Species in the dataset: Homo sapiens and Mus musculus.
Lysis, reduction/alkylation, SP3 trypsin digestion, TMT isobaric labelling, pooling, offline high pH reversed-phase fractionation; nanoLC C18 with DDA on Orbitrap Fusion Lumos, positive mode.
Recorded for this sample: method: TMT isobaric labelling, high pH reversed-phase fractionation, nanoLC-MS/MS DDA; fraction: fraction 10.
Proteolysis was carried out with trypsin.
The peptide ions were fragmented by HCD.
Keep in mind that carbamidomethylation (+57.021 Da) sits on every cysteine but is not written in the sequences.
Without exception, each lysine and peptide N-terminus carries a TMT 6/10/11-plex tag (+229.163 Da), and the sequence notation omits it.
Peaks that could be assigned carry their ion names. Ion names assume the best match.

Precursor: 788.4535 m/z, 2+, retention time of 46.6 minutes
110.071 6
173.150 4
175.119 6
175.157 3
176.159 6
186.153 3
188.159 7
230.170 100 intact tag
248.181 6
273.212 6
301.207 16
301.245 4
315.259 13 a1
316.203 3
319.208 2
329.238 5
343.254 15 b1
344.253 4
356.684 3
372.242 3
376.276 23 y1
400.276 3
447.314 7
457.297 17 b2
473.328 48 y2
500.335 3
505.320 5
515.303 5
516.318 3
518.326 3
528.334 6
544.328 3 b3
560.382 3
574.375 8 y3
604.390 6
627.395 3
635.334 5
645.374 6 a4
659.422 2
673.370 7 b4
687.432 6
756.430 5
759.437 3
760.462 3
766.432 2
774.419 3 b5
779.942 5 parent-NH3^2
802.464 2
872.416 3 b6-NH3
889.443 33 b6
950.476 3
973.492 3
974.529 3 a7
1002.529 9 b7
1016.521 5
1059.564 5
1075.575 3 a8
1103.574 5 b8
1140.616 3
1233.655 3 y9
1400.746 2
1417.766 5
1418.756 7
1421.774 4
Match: LNSETDITPK, 99%
Modifications: only the fixed ones
Theoretical neutral mass: 1574.8921 Da
Precursor mass error: +0.2 ppm
Explained intensity: 60%
Cleavages seen: 9 of 9
Order not shown by the fragments: none